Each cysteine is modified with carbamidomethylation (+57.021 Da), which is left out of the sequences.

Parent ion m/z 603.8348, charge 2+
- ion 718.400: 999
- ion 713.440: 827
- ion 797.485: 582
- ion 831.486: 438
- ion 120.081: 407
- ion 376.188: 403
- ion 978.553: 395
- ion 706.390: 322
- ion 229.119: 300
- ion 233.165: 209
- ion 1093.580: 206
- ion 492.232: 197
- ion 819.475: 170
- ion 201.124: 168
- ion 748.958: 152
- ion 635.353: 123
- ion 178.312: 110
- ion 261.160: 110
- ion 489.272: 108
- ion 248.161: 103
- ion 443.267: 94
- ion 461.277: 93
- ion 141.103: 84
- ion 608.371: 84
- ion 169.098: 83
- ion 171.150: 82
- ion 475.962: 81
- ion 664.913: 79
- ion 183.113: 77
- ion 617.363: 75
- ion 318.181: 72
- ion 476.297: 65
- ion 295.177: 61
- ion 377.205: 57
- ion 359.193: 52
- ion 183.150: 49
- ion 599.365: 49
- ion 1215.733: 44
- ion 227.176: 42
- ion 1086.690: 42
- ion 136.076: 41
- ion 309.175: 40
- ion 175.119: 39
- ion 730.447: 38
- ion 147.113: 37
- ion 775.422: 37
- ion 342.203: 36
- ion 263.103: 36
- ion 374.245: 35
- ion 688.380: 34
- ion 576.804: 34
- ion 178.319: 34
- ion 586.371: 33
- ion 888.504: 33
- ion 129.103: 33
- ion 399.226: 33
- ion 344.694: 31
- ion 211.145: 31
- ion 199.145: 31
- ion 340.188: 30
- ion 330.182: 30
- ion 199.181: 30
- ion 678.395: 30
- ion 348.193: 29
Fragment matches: 147.113 -> y1 +K, 248.161 -> y2 +T, 377.205 -> y3 +E, 492.232 -> y4 +N(deam), 718.400 -> y6 +IL, 831.486 -> y7 +I, 978.553 -> y8 +F, 1093.580 -> y9 +D, 229.119 -> b2 +LD, 376.188 -> b3 +F, 489.272 -> b4 +I, 129.103 -> y1-H2O, 359.193 -> y3-H2O, 201.124 -> a2, 348.193 -> a3, 461.277 -> a4, 199.181 -> int II-CO, 227.176 -> int II, 233.165 -> int FI-CO, 261.160 -> int FI, 263.103 -> int DF, 342.203 -> int ILN(deam), 374.245 -> int FII, 120.081 -> imm(F)
ID: LDFIILN(deam)ETK - almost certain, 99%
Mods: deamidation on N7
Formula: C56H91N11O18
Error: +0.6 ppm
Share of listed intensity explained: 53%
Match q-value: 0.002
From protein: Dipeptidyl peptidase 4 (DPP4, P27487)
Neutral mass: 1205.655 Da
Residues the ladder does not order: none

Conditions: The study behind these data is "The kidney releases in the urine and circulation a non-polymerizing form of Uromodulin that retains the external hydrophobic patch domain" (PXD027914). Source organism: Homo sapiens. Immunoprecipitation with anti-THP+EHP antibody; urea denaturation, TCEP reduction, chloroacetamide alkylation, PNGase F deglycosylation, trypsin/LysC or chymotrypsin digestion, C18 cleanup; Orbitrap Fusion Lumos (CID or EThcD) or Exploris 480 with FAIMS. Experimental condition: method: Orbitrap Fusion Lumos, trypsin digest, EThcD. Proteins were digested with trypsin. Acquired with HCD fragmentation.